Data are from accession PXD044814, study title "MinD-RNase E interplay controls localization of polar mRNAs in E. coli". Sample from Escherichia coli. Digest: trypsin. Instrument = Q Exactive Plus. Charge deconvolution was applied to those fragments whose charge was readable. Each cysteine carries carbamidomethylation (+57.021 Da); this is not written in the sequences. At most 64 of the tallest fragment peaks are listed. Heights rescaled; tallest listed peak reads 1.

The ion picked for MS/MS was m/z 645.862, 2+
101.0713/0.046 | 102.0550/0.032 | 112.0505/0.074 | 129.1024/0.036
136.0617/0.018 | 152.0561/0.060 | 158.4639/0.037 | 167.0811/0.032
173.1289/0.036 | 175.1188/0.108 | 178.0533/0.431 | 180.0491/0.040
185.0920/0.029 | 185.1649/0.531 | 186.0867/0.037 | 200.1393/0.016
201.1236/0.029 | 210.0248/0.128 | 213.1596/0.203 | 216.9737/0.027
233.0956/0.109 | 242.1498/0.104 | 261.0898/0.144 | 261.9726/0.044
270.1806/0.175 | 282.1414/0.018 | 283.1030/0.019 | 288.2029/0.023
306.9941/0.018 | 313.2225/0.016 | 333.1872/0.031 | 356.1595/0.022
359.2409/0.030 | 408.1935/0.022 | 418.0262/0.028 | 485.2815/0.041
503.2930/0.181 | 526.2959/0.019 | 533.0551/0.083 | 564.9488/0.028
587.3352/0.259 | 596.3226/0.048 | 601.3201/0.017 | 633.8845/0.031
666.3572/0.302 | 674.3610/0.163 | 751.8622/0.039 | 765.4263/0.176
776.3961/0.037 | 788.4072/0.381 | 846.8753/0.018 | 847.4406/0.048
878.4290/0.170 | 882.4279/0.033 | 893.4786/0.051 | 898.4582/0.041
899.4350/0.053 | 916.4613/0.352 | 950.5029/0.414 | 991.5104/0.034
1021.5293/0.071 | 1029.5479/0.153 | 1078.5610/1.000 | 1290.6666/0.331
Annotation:
175.1188: y1 +R
333.1872: y3 +SA
503.2930: y5 +GL
666.3572: y6 +Y
765.4263: y7 +V
893.4786: y8 +Q
950.5029: y9 +G
1021.5293: y10 +A
1078.5610: y11 +G
596.3226: y12²⁺ +I
213.1596: b2 +VI
270.1806: b3 +G
526.2959: b6 +AGQ
485.2815: y5-H2O
185.1649: a2
173.1289: internal LS-CO
186.0867: internal GQ
201.1236: internal LS
242.1498: internal IGA
101.0713: imm. Q
Top candidate: VIGAGQVYGLSAR, 99%
Mods: none | Formula: C57H95N17O17 | Monoisotopic mass: 1289.7092 Da | Backbone bonds with an ion: 10 of 12 | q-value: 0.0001 | Organism: Escherichia coli | Residues whose order the peaks leave open: G9-L10, S11-A12